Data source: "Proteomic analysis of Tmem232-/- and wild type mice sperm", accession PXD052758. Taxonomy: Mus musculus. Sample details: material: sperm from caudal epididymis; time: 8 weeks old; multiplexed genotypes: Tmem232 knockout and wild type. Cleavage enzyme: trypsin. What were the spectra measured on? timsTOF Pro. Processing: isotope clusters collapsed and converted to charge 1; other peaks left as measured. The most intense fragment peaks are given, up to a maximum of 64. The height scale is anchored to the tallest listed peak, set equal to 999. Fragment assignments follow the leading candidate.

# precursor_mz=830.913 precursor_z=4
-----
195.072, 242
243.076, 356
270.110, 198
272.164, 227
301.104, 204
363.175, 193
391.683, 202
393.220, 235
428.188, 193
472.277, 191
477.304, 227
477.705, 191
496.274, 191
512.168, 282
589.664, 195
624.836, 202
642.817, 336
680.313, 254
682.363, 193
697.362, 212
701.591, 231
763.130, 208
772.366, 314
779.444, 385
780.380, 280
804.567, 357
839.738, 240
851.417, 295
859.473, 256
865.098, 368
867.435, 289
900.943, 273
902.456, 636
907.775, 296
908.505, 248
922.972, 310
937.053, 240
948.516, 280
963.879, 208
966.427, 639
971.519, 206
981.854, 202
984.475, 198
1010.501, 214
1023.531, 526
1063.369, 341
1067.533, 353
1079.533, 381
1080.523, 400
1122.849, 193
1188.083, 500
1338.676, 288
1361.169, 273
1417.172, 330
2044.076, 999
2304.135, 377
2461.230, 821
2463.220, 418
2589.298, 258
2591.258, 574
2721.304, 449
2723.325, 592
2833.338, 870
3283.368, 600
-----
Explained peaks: b5 at 472.28, y11^2 at 697.36, y6 at 851.42, y23^3 at 907.78, y7 at 966.43, y8 at 1079.53, y23^2 at 1361.17, y17 at 2044.08, y21 at 2461.23, y23 at 2721.30
Rank 1: VSALTQMESAC(cam)VSIHEALKSVIDYQTHFR
Confidence in the match: 0.90
Alternatives: none
Mods: carbamidomethylation on C11
Calculated mass: 3319.6329 Da
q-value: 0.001
Protein match: Transmembrane emp24 domain-containing protein 7 (Tmed7, D3YZZ5)
Organism: Mus musculus
Neutral mass: 3319.623 Da